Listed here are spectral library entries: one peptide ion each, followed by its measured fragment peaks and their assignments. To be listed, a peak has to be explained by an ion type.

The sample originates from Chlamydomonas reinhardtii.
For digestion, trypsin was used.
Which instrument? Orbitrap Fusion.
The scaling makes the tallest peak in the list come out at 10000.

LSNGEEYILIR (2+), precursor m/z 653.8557
(992.550; 10000) "y8"
(677.433; 9370) "y5"
(806.472; 9189) "y6"
(1193.600; 7720) "y10"
(1106.573; 6416) "y9"
(173.128; 3352) "a2"
(514.370; 3074) "y4"
(935.522; 3040) "y7"
(175.118; 2808) "y1"
(401.284; 2732) "y3"
(1176.575; 2424) "y10-NH3"
(201.122; 2026) "b2"
Confidence in the match: 0.99

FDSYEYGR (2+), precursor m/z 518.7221
(774.341; 10000) "y6"
(120.081; 7895) "F immonium"
(524.246; 5071) "y4"
(889.369; 4025) "y7"
(263.102; 4019) "b2"
(235.107; 3522) "a2"
(395.203; 3369) "y3"
(687.309; 3109) "y5"
(175.119; 1308) "y1"
(350.134; 1013) "b3"
(232.140; 902) "y2"
(871.358; 866) "y7-H2O"
(136.076; 710) "Y immonium"
(332.123; 604) "b3-H2O"
(506.234; 571) "y4-H2O"
(378.177; 404) "y3-NH3"
Confidence in the match: 0.99

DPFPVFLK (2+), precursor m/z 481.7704
(603.386; 10000) "y5"
(120.081; 5957) "F immonium"
(750.454; 4282) "y6"
(213.087; 3584) "b2"
(344.196; 3540) "int FPV"
(185.092; 2920) "a2"
(407.265; 2913) "y3"
(147.113; 1780) "y1"
Confidence in the match: 0.99